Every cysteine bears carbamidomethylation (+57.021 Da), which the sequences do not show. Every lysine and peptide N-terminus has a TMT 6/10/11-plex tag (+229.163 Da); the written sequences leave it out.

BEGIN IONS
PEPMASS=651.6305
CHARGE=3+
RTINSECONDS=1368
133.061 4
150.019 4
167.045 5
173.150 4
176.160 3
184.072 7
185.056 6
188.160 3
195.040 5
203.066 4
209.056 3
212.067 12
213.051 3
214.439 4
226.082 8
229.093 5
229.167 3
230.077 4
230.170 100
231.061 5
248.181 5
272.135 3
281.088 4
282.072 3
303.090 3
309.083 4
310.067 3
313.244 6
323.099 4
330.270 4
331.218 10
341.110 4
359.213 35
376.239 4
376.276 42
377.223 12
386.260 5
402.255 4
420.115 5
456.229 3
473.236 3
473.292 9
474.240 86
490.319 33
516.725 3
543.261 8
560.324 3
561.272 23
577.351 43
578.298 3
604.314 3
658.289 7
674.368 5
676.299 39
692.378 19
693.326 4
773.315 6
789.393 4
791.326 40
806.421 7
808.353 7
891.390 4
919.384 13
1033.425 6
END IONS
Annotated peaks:
- 376.276: y1 +K
- 490.319: y2 +N
- 577.351: y3 +S
- 692.378: y4 +D
- 806.421: y5 +N
- 359.213: b1 +E
- 474.240: b2 +N(+0.98)
- 561.272: b3 +S
- 676.299: b4 +D
- 791.326: b5 +D
- 919.384: b6 +Q
- 1033.425: b7 +N
- 473.292: y2-NH3
- 560.324: y3-NH3
- 674.368: y4-H2O
- 789.393: y5-NH3
- 456.229: b2-H2O
- 543.261: b3-H2O
- 658.289: b4-H2O
- 773.315: b5-H2O
- 331.218: a1
- 891.390: a6
- 185.056: internal N(+0.98)S-H2O
- 203.066: internal N(+0.98)S
- 229.093: internal NN
- 230.077: internal ND
- 231.061: internal DD
- 230.170: whole tag
Matches:
1. EN(+0.98)SDDQNNNDSNK, probability 0.99
Molecular formula: C70[13C]8H123N21[15N]2O35
Precursor error: -3.3 ppm
Share of listed intensity explained: 78%
Bond coverage: 12 of 12
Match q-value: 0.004
Measured neutral mass: 1951.870 Da
Order not shown by the fragments: none

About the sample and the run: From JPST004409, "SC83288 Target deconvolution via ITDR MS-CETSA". Organism(s): Plasmodium falciparum. Target deconvolution of the antimalarial compound SC83288 in live Plasmodium falciparum using isothermal dose-response mass spectrometry cellular thermal shift assay (ITDR-MS-CETSA). Cells were treated with a 10-point drug concentration range plus DMSO, heated at one of four temperatures (37, 50, 55, 60 °C), and the dose series was multiplexed by TMT labelling and split into 20 high-pH fractions per temperature. Sample details: run type: fraction series; material: live cells; treatment: SC83288 dose series and vehicle (DMSO); thermal challenge temperature: 37 °C; TMT channels: 10-point SC83288 concentration range and DMSO; fraction: 8. The digest was prepared with trypsin. The spectra come from Q Exactive, and fragmentation was by HCD.